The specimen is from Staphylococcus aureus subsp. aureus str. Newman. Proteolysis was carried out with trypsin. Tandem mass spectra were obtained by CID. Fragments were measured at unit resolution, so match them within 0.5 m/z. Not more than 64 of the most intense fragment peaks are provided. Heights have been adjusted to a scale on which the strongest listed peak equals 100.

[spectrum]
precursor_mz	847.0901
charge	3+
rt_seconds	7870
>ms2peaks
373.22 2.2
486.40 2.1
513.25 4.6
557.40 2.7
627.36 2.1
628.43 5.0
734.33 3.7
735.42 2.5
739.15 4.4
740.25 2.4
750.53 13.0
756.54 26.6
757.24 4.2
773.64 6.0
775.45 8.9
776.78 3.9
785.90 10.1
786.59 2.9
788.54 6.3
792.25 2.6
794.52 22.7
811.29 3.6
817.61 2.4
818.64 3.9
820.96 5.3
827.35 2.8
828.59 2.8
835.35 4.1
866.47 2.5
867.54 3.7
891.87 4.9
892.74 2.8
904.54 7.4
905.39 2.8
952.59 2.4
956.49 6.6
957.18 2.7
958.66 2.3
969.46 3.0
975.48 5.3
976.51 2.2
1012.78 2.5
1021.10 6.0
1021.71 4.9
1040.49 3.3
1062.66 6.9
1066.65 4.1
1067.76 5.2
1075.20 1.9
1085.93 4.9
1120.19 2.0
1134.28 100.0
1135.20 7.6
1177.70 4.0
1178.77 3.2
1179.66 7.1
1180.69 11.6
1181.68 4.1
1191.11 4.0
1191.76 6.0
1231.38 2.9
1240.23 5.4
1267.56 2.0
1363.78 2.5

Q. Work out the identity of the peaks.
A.
ion	m/z
y3 +AFK[Label:13C(6)15N(2)]	373.22
y4 +L	486.40
y5 +A	557.40
y7 +FA	775.45
y8 +E	904.54
y9 +A	975.48
y10 +S	1062.66
y11 +D	1177.70
y13 +AD	1363.78
y14++ +K[Label:13C(6)15N(2)]	750.53
y15++ +A	785.90
y19++	1021.10
y21++ +PE	1134.28
y21+++	756.54
y22++ +N	1191.11
y22+++	794.52
b7	757.24
b9 +VI	969.46
b10 +A	1040.49
b16++	818.64
y8 iso1	905.39
y9 iso1	976.51
y11 iso1	1178.77

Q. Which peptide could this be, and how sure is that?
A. ASNPEEEVIAK[Label:13C(6)15N(2)]ADDSAEFAALAFK[Label:13C(6)15N(2)] (99%)

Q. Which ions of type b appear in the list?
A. b7, b9, b10 and b16.

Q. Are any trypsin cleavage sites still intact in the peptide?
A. None.

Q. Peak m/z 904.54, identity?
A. The annotation at m/z 904.54 is y8, which stands for the last 8 residues (EFAALAFK), charge 1+.